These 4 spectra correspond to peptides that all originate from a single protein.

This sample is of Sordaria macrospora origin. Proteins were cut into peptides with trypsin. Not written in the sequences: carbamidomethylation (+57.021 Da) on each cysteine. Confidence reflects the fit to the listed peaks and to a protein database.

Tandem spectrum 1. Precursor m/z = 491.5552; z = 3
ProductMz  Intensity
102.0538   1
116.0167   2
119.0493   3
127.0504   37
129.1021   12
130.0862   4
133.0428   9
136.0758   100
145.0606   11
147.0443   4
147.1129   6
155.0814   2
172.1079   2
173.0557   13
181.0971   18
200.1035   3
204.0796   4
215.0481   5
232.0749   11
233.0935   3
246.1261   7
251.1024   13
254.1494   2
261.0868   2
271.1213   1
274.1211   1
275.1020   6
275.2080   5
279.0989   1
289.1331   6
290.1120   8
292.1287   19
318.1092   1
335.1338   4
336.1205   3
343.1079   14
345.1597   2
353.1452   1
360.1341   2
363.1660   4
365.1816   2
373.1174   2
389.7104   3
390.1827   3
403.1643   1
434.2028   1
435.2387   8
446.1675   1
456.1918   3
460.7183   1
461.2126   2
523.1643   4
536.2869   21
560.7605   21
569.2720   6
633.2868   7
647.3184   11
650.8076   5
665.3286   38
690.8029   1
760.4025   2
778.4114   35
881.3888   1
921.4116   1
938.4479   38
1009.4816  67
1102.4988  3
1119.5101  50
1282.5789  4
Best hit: GDYQACIETCKK, probability 99%
Assigned peaks:
102.0538	imm(E)
129.1021	y1-H2O
130.0862	y1-NH3
133.0428	imm(C(cam))
136.0758	imm(Y)
145.0606	a2
147.1129	y1
172.1079	int(QA-CO)
173.0557	b2
200.1035	int(QA)
204.0796	int(AC-CO)
232.0749	int(AC)
246.1261	int(CI-CO)
251.1024	int(DY-CO)
274.1211	int(CI)
275.2080	y2
279.0989	int(DY)
289.1331	int(CK)
292.1287	int(YQ)
318.1092	b3-H2O
336.1205	b3
345.1597	int(ACI)
360.1341	int(QAC)
363.1660	int(YQA)
389.7104	y6^2+
390.1827	int(TCK)
403.1643	int(CIE)
434.2028	y10^3+
435.2387	y3
446.1675	b4-H2O
460.7183	y7-H2O^2+
461.2126	y7-NH3^2+
536.2869	y4
560.7605	y9-NH3^2+
569.2720	y9^2+
647.3184	y5-H2O
650.8076	y10^2+
665.3286	y5
760.4025	y6-H2O
778.4114	y6
921.4116	y7-NH3
938.4479	y7
1009.4816	y8

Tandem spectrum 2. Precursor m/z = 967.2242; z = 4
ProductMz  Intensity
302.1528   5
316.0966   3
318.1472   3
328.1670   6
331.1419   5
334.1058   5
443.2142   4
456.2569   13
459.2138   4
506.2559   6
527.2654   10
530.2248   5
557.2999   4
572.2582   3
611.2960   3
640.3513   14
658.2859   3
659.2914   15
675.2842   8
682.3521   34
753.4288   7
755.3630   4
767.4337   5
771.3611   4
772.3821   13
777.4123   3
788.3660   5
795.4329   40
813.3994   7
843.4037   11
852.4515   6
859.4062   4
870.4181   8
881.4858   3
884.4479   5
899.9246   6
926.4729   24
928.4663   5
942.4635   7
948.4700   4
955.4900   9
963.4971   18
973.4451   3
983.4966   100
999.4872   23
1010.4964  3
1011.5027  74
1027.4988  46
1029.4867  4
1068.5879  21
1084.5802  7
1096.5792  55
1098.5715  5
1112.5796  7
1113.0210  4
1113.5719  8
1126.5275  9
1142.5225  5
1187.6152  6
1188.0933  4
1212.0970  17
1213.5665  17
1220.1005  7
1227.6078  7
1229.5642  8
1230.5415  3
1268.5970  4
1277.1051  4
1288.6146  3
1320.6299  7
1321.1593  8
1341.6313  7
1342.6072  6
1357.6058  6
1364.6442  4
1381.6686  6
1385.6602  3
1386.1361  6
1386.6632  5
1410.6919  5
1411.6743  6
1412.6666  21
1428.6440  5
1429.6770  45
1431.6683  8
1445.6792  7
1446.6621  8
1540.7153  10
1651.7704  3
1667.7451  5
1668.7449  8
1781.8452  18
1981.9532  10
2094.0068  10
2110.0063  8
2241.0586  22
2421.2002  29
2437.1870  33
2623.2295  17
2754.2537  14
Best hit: LARDPEIMGIMSDPVM[Oxidation]QAILQQAQSDPAALSEHMR, probability 98%
Assigned peaks:
302.1528	int(IMG)
316.0966	int(MSD-H2O)
334.1058	int(MSD)
443.2142	y3
456.2569	b4
506.2559	y9^2+
572.2582	y4
659.2914	y5
682.3521	b6
755.3630	y6-NH3
767.4337	a7
772.3821	y6
777.4123	b7-H2O
795.4329	b7
813.3994	b15^2+
843.4037	y7
926.4729	b8
983.4966	b9
1011.5027	y9
1068.5879	a10
1096.5792	b10
1126.5275	y10
1213.5665	y11
1227.6078	b11
1341.6313	y12
1385.6602	y25^2+
1411.6743	b13-H2O
1412.6666	y13
1429.6770	b13
1540.7153	y14
1651.7704	y15-NH3
1668.7449	y15
1781.8452	y16
2094.0068	y19
2241.0586	y20
2437.1870	y22

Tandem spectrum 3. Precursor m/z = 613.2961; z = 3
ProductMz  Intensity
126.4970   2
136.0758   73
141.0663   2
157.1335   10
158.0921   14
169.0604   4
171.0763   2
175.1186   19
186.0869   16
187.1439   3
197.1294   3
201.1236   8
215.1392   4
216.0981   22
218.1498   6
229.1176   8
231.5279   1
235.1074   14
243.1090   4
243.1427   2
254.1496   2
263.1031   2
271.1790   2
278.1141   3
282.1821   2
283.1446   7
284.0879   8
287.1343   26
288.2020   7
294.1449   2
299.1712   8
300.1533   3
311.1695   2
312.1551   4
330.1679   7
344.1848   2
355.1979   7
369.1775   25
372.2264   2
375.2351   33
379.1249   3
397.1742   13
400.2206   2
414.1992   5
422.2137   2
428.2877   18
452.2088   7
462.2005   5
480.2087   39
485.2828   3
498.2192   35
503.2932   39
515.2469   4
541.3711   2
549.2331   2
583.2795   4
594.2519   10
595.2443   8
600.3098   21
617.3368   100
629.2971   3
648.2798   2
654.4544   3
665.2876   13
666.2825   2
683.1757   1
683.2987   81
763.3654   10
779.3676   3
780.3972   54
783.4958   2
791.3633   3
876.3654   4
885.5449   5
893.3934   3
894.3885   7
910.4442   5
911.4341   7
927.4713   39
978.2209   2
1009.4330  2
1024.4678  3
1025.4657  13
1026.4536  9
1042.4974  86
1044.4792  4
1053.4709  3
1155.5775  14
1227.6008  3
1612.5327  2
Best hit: [Gln->pyro-Glu]-QGDLTNAIDFYNQSLR, probability 99%
Assigned peaks:
136.0758	imm(Y)
141.0663	a2
158.0921	y1-NH3
169.0604	b2
175.1186	y1
186.0869	int(NA)
187.1439	int(LT-CO)
197.1294	int(LT-H2O)
201.1236	int(SL)
215.1392	int(LT)
216.0981	int(TN)
229.1176	int(DL)
235.1074	int(DF-CO)
243.1090	int(NQ)
243.1427	y4-H2O^2+
263.1031	int(DF)
271.1790	y2-NH3
278.1141	int(YN)
284.0879	b3
287.1343	int(TNA)
288.2020	y2
299.1712	int(NAI)
300.1533	int(AID)
312.1551	int(DLT-H2O)
330.1679	int(DLT)
369.1775	a4
375.2351	y3
397.1742	b4
400.2206	int(LTNA)
414.1992	int(NAID)
480.2087	b5-H2O
485.2828	y4-H2O
498.2192	b5
503.2932	y4
594.2519	b6-H2O
600.3098	y5-NH3
617.3368	y5
665.2876	b7-H2O
683.2987	b7
763.3654	y6-NH3
780.3972	y6
893.3934	b9-H2O
894.3885	b9-NH3
910.4442	y7-NH3
927.4713	y7
1025.4657	y8-NH3
1042.4974	y8
1155.5775	y9

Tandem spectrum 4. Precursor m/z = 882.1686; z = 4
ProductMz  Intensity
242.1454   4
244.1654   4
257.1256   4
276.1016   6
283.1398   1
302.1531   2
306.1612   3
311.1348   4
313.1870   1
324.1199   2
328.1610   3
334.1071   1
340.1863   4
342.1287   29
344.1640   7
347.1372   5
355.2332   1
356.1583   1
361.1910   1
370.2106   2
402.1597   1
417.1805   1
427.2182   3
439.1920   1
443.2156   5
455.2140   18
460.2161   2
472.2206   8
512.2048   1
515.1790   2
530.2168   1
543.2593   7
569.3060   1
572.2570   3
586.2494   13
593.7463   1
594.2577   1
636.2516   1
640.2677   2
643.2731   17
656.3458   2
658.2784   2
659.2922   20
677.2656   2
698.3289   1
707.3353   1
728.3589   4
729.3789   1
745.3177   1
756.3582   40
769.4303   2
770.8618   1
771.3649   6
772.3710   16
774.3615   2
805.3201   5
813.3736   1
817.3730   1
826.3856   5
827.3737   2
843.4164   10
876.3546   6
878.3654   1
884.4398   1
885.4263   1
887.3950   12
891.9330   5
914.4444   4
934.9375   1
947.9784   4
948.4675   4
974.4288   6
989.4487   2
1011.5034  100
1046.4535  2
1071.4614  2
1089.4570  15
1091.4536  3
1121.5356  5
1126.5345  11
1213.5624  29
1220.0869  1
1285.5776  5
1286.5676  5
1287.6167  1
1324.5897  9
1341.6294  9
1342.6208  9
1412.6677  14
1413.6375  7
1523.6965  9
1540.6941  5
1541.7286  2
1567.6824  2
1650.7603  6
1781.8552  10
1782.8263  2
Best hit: DPEIMGIMSDPVM[Oxidation]QAILQQAQSDPAALSEHMR, probability 99%
Assigned peaks:
257.1256	int(QQ)
276.1016	int(M[Oxidation]Q)
302.1531	int(IMG)
306.1612	y2
313.1870	int(QAI)
324.1199	b3-H2O
328.1610	int(QQA)
334.1071	int(MSD)
340.1863	int(PEI)
342.1287	b3
344.1640	int(PVM[Oxidation])
347.1372	int(M[Oxidation]QA)
355.2332	int(ILQ)
370.2106	int(LQQ)
402.1597	int(AQSD)
427.2182	a4
443.2156	y3
455.2140	b4
472.2206	int(PVM[Oxidation]Q)
543.2593	int(PVM[Oxidation]QA)
572.2570	y4
586.2494	b5
643.2731	b6
656.3458	int(PVM[Oxidation]QAI)
659.2922	y5
698.3289	y13-NH3^2+
728.3589	a7
756.3582	b7
770.8618	y14^2+
772.3710	y6
826.3856	y7-NH3
843.4164	y7
887.3950	b8
914.4444	y8
947.9784	y17^2+
974.4288	b9
1011.5034	y9
1071.4614	b10-H2O
1089.4570	b10
1126.5345	y10
1213.5624	y11
1285.5776	b12
1324.5897	y12-NH3
1341.6294	y12
1412.6677	y13
1523.6965	y14-NH3
1540.6941	y14
1650.7603	y15-H2O
1781.8552	y16

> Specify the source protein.
STI1 domain-containing protein (SMACR_01394, A0A8S8ZUE7).

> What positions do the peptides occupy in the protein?
GDYQACIETCKK (297-308), QGDLTNAIDFYNQSLR (337-352), LARDPEIMGIMSDPVMQAILQQAQSDPAALSEHMR (521-555), DPEIMGIMSDPVMQAILQQAQSDPAALSEHMR (524-555).

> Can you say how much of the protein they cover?
The peptides include 63 of the 576 residues of the protein (11%).